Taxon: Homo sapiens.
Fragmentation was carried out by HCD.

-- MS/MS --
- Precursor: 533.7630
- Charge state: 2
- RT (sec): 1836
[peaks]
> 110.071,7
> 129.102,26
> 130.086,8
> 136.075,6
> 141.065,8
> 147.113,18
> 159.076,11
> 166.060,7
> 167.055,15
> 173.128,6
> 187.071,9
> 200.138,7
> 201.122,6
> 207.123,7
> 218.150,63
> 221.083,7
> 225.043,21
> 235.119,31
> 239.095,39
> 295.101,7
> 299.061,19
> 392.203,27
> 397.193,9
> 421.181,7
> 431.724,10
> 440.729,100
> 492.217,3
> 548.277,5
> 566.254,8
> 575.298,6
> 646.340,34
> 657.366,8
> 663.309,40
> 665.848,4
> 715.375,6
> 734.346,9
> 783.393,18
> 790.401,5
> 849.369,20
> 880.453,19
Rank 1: GEPHAELDAK
How sure: very high, 99%
Chemical formula: C45H71N13O17
Theoretical neutral mass: 1065.5091 Da
Precursor error: +2.2 ppm
Source protein: PIH1 domain-containing protein 1 (PIH1D1, Q9NWS0)
Location: 104-113
Protein's organism: Homo sapiens
Observed mass: 1065.511 Da
Residues the ladder does not order: G1-E2, E6-L7
Identified fragments:
  147.113 y1
  218.150 y2
  575.298 y5
  646.340 y6
  783.393 y7
  392.203 y7^2+
  880.453 y8
  440.729 y8^2+
  187.071 b2
  421.181 b4
  492.217 b5
  734.346 b7
  849.369 b8
  129.102 y1-H2O
  130.086 y1-NH3
  200.138 y2-H2O
  201.122 y2-NH3
  431.724 y8-H2O^2+
  159.076 a2
  207.123 int PH-CO
  235.119 int PH
  663.309 int PHAELD
  110.071 Imm-H